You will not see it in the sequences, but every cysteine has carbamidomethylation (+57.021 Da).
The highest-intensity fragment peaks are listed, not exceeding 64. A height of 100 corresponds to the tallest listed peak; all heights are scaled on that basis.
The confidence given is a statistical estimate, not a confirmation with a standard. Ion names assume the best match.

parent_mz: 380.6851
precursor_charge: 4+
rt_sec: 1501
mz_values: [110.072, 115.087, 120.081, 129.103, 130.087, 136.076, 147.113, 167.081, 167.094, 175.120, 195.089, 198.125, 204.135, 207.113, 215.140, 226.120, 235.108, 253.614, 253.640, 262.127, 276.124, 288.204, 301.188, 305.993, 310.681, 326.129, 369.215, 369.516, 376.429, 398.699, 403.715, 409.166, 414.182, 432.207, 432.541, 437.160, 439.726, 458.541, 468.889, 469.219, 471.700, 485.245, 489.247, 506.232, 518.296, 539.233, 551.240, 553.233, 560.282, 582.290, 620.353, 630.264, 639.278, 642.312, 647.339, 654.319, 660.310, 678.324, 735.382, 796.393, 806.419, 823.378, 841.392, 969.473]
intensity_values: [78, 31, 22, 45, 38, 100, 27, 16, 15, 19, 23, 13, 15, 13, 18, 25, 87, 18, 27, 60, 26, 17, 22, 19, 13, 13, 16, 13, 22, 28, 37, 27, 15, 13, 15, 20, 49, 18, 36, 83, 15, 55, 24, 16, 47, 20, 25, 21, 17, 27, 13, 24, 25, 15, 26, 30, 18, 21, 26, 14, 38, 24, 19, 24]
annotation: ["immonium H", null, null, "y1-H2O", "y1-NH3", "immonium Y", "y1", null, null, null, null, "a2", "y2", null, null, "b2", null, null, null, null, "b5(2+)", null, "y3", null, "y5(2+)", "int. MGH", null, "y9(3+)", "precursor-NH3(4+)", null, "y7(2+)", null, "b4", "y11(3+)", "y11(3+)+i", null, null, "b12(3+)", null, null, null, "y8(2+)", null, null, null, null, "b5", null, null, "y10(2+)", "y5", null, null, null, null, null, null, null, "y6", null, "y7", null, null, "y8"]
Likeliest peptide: PQMGHYADRYPGK
Certainty: 99%
Formula: C67H98N20O19S
Calculated monoisotopic mass: 1518.7038 Da
Mass error: +4.9 ppm
From protein: Pancreatic triacylglycerol lipase (PNLIP, P16233)
Position in protein: 322-334
Residues whose order the peaks leave open: P1-Q2, R9-Y10

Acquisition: The sample comes from Homo sapiens. Note that fragmentation was by HCD.